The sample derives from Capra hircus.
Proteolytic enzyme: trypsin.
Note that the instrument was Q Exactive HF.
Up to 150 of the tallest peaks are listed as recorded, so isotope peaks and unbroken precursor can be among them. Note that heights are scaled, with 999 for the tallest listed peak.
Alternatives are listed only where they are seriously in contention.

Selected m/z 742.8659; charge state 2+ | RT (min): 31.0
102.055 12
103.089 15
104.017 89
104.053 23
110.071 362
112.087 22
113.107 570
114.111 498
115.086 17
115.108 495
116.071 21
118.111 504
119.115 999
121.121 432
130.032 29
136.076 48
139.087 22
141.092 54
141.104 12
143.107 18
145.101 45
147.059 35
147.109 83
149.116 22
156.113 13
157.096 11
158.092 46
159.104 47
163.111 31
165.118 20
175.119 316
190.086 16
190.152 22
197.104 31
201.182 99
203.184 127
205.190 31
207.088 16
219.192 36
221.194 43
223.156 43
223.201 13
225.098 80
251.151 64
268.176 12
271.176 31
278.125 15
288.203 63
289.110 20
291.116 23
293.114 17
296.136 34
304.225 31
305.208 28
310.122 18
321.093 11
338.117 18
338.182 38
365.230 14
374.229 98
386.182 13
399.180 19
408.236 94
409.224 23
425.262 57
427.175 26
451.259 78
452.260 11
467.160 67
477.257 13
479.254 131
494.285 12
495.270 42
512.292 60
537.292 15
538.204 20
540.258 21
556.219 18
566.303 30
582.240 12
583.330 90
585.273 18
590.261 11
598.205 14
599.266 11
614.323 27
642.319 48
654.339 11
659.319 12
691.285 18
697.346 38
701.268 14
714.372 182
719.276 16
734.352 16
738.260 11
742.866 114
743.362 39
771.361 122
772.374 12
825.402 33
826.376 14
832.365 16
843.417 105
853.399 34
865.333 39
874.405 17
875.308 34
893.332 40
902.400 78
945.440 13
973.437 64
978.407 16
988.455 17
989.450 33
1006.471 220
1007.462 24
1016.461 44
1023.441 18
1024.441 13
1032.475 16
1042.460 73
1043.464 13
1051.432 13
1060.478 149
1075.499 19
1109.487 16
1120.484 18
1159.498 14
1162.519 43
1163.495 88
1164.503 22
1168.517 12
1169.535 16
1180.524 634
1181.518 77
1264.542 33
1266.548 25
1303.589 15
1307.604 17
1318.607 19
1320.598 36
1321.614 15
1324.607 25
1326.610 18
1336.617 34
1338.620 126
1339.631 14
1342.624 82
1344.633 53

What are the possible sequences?
[iTRAQ8plex]-C[Propionamide]YEMASHLR - strong

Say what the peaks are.
immonium E = 102.06, immonium M = 104.05, immonium H = 110.07, immonium R-NH3 = 112.09, reporter ion = 113.11, reporter ion = 114.11, reporter ion = 115.11, reporter ion = 118.11, reporter ion = 119.12, reporter ion = 121.12, immonium Y = 136.08, y1-NH3 = 158.09, y1 = 175.12, internal SH-CO = 197.10, internal SH-H2O = 207.09, internal HL-CO = 223.16, internal SH = 225.10, internal HL = 251.15, y2-NH3 = 271.18, internal ASH-H2O = 278.13, y2 = 288.20, internal YE = 293.11, internal ASH = 296.14, internal SHL = 338.18, y3-NH3 = 408.24, y3 = 425.26, internal MASH = 427.18, a1 = 451.26, a1 isotope = 452.26, b1 = 479.25, y4-H2O = 494.29, y4-NH3 = 495.27, y4 = 512.29, y5-NH3 = 566.30, y5 = 583.33, b7-H2O++ = 590.26, b7++ = 599.27, a2 = 614.32, b2 = 642.32, y6-NH3 = 697.35, y6 = 714.37, p-NH3++ = 734.35, p++ = 742.87, p++ isotope = 743.36, b3 = 771.36, y7-H2O = 825.40, y7-NH3 = 826.38, y7 = 843.42, a4 = 874.41, b4 = 902.40, a5 = 945.44, b5 = 973.44, y8-H2O = 988.46, y8-NH3 = 989.45, y8 = 1006.47, a6 = 1032.48, b6-H2O = 1042.46, b6-H2O isotope = 1043.46, b6 = 1060.48

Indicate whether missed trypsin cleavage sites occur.
None present.

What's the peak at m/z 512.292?
Assignment for m/z 512.292: y4, i.e. the last 4 residues (SHLR), charge 1+.